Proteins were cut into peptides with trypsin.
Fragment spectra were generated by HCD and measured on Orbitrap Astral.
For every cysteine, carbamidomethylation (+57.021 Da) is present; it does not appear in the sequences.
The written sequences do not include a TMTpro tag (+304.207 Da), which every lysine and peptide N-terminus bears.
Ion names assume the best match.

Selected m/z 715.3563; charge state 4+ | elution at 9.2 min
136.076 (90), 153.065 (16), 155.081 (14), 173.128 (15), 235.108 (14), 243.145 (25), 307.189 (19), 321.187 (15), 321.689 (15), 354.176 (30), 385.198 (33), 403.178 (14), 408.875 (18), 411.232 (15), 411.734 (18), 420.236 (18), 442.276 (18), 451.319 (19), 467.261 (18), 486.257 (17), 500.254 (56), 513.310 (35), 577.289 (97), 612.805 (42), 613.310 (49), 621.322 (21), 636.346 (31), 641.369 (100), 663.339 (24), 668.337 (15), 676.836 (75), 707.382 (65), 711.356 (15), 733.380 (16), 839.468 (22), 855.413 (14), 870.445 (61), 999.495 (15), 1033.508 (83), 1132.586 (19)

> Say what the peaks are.
y(5) 636.346
y(6) 707.382
y(7) 870.445
y(8) 1033.508
y(9) 1132.586
b(1) 442.276
b(2) 513.310
b(3) 641.369
b(3)++ 321.187
b(5) 839.468
b(5)++ 420.236
b(6) 999.495
b(6)++ 500.254
b(8)++ 577.289
b(9)++ 612.805
b(10)++ 676.836
b(11)++ 733.380
b(5)-H2O++ 411.232
b(13)-NH3++ 855.413
PG internal 155.081
YA internal 235.108
PGAQ internal 354.176
PGAQL internal 467.261
Y immonium 136.076
b(9)++ iso1 613.310

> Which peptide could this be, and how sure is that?
HAQPTCPGAQLCTVYYASLNFR (0.99)

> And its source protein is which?
Fatty acid synthase (FASN, P49327), residues 1553 to 1574.